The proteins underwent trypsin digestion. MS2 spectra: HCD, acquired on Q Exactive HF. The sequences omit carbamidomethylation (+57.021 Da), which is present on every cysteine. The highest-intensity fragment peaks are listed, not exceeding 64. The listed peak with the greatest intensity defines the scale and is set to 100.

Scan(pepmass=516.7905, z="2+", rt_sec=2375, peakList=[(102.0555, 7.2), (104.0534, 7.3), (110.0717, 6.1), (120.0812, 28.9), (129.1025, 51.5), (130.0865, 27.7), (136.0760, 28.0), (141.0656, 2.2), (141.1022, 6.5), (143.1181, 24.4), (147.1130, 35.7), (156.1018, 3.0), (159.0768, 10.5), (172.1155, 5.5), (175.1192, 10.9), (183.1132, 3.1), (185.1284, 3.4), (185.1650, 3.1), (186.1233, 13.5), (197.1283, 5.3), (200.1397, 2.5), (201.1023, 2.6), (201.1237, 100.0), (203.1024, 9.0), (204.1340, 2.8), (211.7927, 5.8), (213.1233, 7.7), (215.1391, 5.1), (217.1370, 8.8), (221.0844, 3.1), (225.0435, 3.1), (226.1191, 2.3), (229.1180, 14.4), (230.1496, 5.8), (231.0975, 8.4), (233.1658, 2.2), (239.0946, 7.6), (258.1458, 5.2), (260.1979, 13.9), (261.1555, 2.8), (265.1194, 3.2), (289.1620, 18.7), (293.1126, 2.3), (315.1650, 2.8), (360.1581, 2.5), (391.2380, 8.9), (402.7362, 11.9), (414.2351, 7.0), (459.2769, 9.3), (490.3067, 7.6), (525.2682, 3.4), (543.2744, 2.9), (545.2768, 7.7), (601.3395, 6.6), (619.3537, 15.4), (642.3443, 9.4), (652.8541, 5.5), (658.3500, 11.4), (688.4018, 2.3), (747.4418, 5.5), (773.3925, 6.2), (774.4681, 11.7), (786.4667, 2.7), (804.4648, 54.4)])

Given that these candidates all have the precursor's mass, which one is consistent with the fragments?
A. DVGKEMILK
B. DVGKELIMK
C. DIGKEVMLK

Final answer: C, DIGKEVMLK. b and y ions matched to peaks: 4 for A, 4 for B and 14 for C.

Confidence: 99%
Fragment annotation:
201.1237	a2
804.4648	y7
129.1025	y1-H2O
147.1130	y1
130.0865	y1-NH3
619.3537	y5
229.1180	b2
260.1979	y2
186.1233	GK internal
402.7362	y7²⁺
642.3443	b6
459.2769	y8²⁺
391.2380	y3
490.3067	y4
104.0534	imm M
102.0555	imm E
414.2351	b4
601.3395	y5-H2O
773.3925	b7
747.4418	y6
258.1458	a3
525.2682	b5-H2O
543.2744	b5
315.1650	GKE internal
786.4667	y7-H2O
360.1581	EVM internal